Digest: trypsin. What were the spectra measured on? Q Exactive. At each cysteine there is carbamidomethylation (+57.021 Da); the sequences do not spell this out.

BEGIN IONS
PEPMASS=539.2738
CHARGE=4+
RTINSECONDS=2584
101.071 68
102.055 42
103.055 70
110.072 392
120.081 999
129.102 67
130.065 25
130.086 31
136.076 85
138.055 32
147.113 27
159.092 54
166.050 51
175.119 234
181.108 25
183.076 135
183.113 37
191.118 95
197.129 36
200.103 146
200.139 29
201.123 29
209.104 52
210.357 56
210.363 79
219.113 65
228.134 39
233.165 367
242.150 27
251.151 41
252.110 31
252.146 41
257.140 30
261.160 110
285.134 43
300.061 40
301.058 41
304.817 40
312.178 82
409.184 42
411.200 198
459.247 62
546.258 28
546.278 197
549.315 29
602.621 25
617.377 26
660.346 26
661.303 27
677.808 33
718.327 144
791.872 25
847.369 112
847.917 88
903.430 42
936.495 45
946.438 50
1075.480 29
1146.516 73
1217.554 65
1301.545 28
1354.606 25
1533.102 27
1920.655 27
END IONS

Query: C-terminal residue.
R = arginine.

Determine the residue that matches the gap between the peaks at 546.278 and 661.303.
Peak-to-peak difference 115.025; matches aspartate (D), residue mass 115.027.

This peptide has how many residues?
The peptide has 19 residues.

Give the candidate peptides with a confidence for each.
IFAQLNLHAAEVEGDSFHR
Est. probability: 0.99

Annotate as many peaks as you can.
F immonium: 120.08
H immonium: 110.07
a(2): 233.17
y(1): 175.12
y(4): 546.28
internal AQ: 200.10
y(6): 718.33
y(7): 847.37
b(2): 261.16
internal FA-CO: 191.12
y(15)^2: 847.92
y(2): 312.18
y(10): 1146.52
Q immonium: 101.07
y(11): 1217.55
internal FA: 219.11
y(3): 459.25
internal HA: 209.10
y(8): 946.44
internal FH: 285.13
y(16)-NH3^2: 903.43
internal HAAE: 409.18
E immonium: 102.06
internal LH: 251.15
internal LN: 228.13
y(12)^2: 677.81
internal FH-CO: 257.14
internal LN-CO: 200.14
y(9): 1075.48
internal QL: 242.15
y(5): 661.30
internal HA-CO: 181.11
y(12): 1354.61

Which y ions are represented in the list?
y1, y2, y3, y4, y5, y6, y7, y8, y9, y10, y11, y12 and y15.

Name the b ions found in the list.
b2.

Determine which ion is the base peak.
The peak at m/z 120.081 is F immonium: the immonium ion of phenylalanine.

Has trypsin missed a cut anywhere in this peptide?
Zero missed sites.